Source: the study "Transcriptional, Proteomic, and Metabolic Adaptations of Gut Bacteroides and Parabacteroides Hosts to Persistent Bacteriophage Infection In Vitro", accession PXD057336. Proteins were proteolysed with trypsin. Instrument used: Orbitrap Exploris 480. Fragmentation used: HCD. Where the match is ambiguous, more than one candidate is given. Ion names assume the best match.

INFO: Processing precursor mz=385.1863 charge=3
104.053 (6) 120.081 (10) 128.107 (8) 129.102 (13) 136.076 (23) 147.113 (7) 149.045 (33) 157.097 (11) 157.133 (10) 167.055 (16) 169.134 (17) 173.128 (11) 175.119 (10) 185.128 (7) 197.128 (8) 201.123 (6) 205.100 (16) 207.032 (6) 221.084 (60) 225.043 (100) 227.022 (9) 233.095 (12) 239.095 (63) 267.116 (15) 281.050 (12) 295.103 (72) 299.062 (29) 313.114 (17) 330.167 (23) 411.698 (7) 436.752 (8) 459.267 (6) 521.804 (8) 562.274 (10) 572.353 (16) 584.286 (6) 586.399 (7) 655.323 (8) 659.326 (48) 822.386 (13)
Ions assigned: 104.05: immonium M; 136.08: immonium Y; 173.13: a2; 175.12: y1; 201.12: b2; 330.17: y5^2; 411.70: y6^2; 562.27: y4; 659.33: y5; 822.39: y6
Top hit: VTMYPSYHR [0.99]
Modifications: none | Chemical formula: C52H76N14O14S | Theoretical neutral mass: 1152.5386 Da | Precursor error: -1.3 ppm | Matched intensity: 20% | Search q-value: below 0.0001 | Residues whose order the peaks leave open: V1-T2, S6-H8